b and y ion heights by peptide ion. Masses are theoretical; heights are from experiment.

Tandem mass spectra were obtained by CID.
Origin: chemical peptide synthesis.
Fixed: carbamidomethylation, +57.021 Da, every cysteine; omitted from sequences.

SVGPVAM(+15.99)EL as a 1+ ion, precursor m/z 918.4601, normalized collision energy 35
<pre>
408.180 : 7 y3+
440.250 : 2 b5+
479.217 : 7 y4+
511.287 : 3 b6+
658.323 : 7 b7+
675.338 : 21 y6+
732.360 : 100 y7+
787.365 : 16 b8+
</pre>

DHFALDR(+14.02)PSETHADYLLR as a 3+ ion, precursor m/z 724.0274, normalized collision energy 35
<pre>
236.103 : 2 b4++
253.093 : 13 b2+
292.645 : 1 b5++
400.162 : 13 b3+
401.287 : 3 y3+
435.217 : 1 b7++
444.240 : 6 y7++
471.199 : 6 b4+
483.743 : 2 b8++
494.764 : 10 y8++
559.285 : 6 y9++
564.350 : 17 y4+
584.283 : 4 b5+
591.781 : 2 b10++
642.304 : 3 b11++
651.328 : 8 y11++
679.377 : 10 y5+
699.310 : 14 b6+
710.834 : 6 b12++
736.386 : 23 y12++
746.352 : 5 b13++
750.414 : 11 y6+
793.900 : 14 y13++
803.866 : 14 b14++
850.442 : 27 y14++
869.426 : 3 b7+
885.398 : 2 b15++
885.960 : 68 y15++
887.473 : 23 y7+
941.940 : 2 b16++
959.495 : 100 y16++
966.479 : 8 b8+
988.521 : 2 y8+
998.482 : 7 b17++
1182.554 : 3 b10+
1204.596 : 2 y10+
1283.601 : 2 b11+
1301.648 : 3 y11+
</pre>

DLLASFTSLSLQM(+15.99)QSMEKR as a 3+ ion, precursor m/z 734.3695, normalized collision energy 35
<pre>
229.118 : 6 b2+
342.202 : 9 b3+
413.239 : 5 b4+
500.271 : 2 b5+
583.786 : 2 y9++
627.302 : 5 y10++
647.340 : 2 b6+
683.844 : 5 y11++
727.361 : 3 y12++
748.388 : 1 b7+
778.388 : 19 y6+
835.420 : 1 b8+
851.419 : 24 y14++
894.935 : 67 y15++
930.453 : 100 y16++
986.995 : 69 y17++
1013.995 : 2 b18++
</pre>

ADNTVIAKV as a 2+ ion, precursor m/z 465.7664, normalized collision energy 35
<pre>
187.071 : 11 b2+
246.181 : 38 y2+
301.114 : 5 b3+
315.713 : 4 y6++
317.218 : 42 y3+
372.734 : 7 y7++
402.162 : 19 b4+
407.227 : 43 b8++
430.302 : 100 y4+
501.230 : 55 b5+
529.371 : 37 y5+
614.314 : 30 b6+
630.419 : 16 y6+
685.352 : 38 b7+
744.461 : 29 y7+
813.446 : 39 b8+
859.488 : 2 y8+
</pre>

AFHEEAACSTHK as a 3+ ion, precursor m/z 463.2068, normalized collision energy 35
<pre>
147.113 : 4 y1+
219.113 : 8 b2+
236.629 : 3 y4++
284.172 : 5 y2+
307.632 : 7 b5++
316.645 : 21 y5++
343.151 : 8 b6++
352.163 : 13 y6++
356.172 : 21 b3+
378.669 : 13 b7++
385.219 : 18 y3+
387.682 : 21 y7++
472.251 : 30 y4+
485.214 : 5 b4+
502.201 : 3 b9++
516.724 : 22 y9++
552.724 : 4 b10++
585.254 : 100 y10++
614.257 : 17 b5+
621.254 : 21 b11++
632.282 : 42 y5+
658.788 : 4 y11++
685.294 : 25 b6+
703.319 : 11 y6+
756.331 : 18 b7+
774.356 : 4 y7+
903.399 : 3 y8+
</pre>

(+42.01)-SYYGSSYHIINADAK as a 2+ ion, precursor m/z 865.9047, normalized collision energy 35
<pre>
293.113 : 10 b2+
333.177 : 12 y3+
404.214 : 11 y4+
441.246 : 4 y8++
456.177 : 32 b3+
513.198 : 51 b4+
518.257 : 63 y5+
566.293 : 8 y10++
600.230 : 15 b5+
607.280 : 2 b10++
609.809 : 15 y11++
631.341 : 100 y6+
638.320 : 52 y12++
664.301 : 11 b11++
687.262 : 2 b6+
699.820 : 3 b12++
719.852 : 83 y13++
744.425 : 67 y7+
757.333 : 1 b13++
792.852 : 8 b14++
801.383 : 52 y14++
850.325 : 2 b7+
881.484 : 99 y8+
987.384 : 70 b8+
1044.547 : 58 y9+
1100.468 : 84 b9+
1131.579 : 50 y10+
1213.552 : 81 b10+
1218.611 : 43 y11+
1275.633 : 95 y12+
1327.595 : 20 b11+
1398.632 : 20 b12+
1438.696 : 15 y13+
1513.659 : 97 b13+
1584.697 : 22 b14+
</pre>